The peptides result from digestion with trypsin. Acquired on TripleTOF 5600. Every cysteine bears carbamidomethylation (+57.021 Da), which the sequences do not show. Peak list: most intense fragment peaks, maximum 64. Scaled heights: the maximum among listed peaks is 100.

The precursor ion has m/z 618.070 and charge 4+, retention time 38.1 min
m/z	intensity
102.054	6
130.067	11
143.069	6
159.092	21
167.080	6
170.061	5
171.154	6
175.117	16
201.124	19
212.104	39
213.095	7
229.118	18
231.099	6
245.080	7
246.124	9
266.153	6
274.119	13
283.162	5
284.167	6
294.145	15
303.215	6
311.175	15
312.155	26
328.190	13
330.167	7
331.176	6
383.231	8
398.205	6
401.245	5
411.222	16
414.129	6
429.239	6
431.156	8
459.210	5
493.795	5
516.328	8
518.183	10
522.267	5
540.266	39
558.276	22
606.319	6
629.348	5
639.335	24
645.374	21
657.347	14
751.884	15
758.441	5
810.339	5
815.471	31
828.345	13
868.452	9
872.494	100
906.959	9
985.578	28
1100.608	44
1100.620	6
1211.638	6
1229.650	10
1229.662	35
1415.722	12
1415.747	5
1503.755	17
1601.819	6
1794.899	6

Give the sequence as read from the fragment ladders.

The precursor appears at m/z 618.070 with charge 4+; its neutral mass is 2468.251 Da.

Stepping through the y ions from the C-terminus, beginning from water plus a proton (19.018):
y1 175.117: +156.099 = R
y2 303.215: +128.098 = K
y4 516.328: +213.113 = perhaps G + R, or N + V (order unknown)
y5 645.374: +129.046 = E
y6 758.441: +113.067 = L/I
y7 815.471: +57.030 = G
y8 872.494: +57.023 = G
y9 985.578: +113.084 = L/I
y10 1100.608: +115.030 = D
y11 1229.650: +129.042 = E
y12 1415.722: +186.072 = W
y? 1601.819: +186.097 = perhaps W, or S + V (order unknown)
From the last y ion to the whole peptide (MH+): 867.44 = residues not identified by this step

The b series is read from the N-terminus and starts from a proton (1.007):
b2 231.099: +230.092 = perhaps E + T, or M + V (order unknown)
b3 330.167: +99.068 = V
b4 429.239: +99.072 = V
b5 558.276: +129.037 = E
b6 657.347: +99.071 = V
b8 868.452: +211.105 = perhaps N + P (order unknown)

Combined: (230.092 Da)VVEV(211.105 Da)(186.097 Da)WEDLGGLE(213.113 Da)KR. These steps give only the mass of each gap. L stands for leucine or isoleucine, which have the same mass.

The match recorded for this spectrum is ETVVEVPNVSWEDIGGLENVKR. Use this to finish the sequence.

Gap 230.092 -> ET (230.090)
Gap 211.105 -> PN (211.096)
Gap 186.097 -> VS (186.100)
Gap 213.113 -> NV (213.111)
Whole peptide: calculated 2468.255 Da, measured 2468.251.

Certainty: confident
Matched peaks: a1 = 102.054, Imm-W = 159.092, y1 = 175.117, internal TV = 201.124, internal PN = 212.104, internal VE = 229.118, b2 = 231.099, internal SW-CO = 246.124, internal SW = 274.119, y2 = 303.215, b3-H2O = 312.155, b3 = 330.167, internal PNVS = 398.205, b4-H2O = 411.222, b4 = 429.239, internal WED = 431.156, y4 = 516.328, b5-H2O = 540.266, b5 = 558.276, y11-H2O++ = 606.319, a6 = 629.348, b6-H2O = 639.335, y5 = 645.374, b6 = 657.347, y13++ = 751.884, y6 = 758.441, y7 = 815.471, b8 = 868.452, y8 = 872.494, y16++ = 906.959, y9 = 985.578, y10 = 1100.608, y11-H2O = 1211.638, y11 = 1229.650, y12 = 1415.722, y14 = 1601.819, y16-H2O = 1794.899